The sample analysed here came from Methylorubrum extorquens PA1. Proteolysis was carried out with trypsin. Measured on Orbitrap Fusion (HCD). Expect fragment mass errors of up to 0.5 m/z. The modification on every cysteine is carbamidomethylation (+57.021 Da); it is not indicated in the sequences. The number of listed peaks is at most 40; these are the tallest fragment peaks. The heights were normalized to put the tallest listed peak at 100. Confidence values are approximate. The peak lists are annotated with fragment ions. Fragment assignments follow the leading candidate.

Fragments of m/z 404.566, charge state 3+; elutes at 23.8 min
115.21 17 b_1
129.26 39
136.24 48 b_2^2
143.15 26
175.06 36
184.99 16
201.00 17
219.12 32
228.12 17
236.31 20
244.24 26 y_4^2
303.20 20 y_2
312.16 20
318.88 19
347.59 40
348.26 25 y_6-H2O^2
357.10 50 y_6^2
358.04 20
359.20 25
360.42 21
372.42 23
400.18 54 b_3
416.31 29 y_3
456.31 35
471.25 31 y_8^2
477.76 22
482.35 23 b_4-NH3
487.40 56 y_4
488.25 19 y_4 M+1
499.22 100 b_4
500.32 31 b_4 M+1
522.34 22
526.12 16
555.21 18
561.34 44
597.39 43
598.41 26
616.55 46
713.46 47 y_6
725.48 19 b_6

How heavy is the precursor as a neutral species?
Computed: 1210.676 Da. Method: (m/z − 1.00728) × 3.

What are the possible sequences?
(carb)-AREVPEAIRK - 85%; anything else - 15%

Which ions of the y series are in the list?
y2, y3, y4, y6 and y8.

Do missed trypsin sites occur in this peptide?
It contains 2, located after R2 and R9.

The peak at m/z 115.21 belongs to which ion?
That peak, m/z 115.21, is b_1: the first residue (A), charge 1+.